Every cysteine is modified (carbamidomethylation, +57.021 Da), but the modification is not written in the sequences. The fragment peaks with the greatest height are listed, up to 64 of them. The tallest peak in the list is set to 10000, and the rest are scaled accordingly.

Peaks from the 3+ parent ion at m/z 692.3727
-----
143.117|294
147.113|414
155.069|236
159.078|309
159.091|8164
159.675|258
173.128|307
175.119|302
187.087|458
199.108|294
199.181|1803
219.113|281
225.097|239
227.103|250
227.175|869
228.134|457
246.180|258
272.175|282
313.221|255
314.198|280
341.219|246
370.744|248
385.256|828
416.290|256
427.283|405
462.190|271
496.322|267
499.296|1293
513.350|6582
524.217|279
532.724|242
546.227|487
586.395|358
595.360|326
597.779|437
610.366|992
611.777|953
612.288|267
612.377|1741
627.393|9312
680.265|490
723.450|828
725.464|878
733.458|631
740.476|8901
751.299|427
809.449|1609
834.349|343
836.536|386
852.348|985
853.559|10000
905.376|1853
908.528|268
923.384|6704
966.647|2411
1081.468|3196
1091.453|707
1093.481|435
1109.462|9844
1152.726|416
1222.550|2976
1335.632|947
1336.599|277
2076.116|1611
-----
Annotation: y1 = 147.113; y4 = 513.350; y5 = 627.393; y5(2+) = 314.198; y6 = 740.476; y6(2+) = 370.744; y7 = 853.559; y7(2+) = 427.283; y8 = 966.647; y9 = 1152.726; y10(2+) = 612.377; b7 = 680.265; b8 = 751.299; b9 = 852.348; b10 = 923.384; b11 = 1109.462; b12 = 1222.550; b12(2+) = 611.777; b13 = 1335.632; y4-NH3 = 496.322; y5-NH3 = 610.366; y6-NH3 = 723.450; y7-NH3 = 836.536; b10-H2O = 905.376; b11-H2O = 1091.453; b11-H2O(2+) = 546.227; a11 = 1081.468; int(IL-CO) = 199.181; int(IL) = 227.175; int(IN) = 228.134; int(LIN) = 341.219; Imm-W = 159.091
Possible identities:
* GGPSDHEATAWILINPLRK, 99%
Mods: none; Chemical formula: C93H147N27O27; Monoisotopic mass: 2074.0960 Da; Mass error: +0.1 ppm; Intensity explained: 85%; Bond coverage: 10 of 18; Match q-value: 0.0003; Protein: Insulin-like growth factor-binding protein-like 1 (IGFBPL1, Q8WX77); Species: Homo sapiens; Observed mass: 2074.096 Da

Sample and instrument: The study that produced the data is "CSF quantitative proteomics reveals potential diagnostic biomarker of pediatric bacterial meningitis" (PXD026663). The sample material stems from Homo sapiens. Digested with trypsin. Note that the instrument was Q Exactive. Note that fragments of known charge are reported as if singly charged.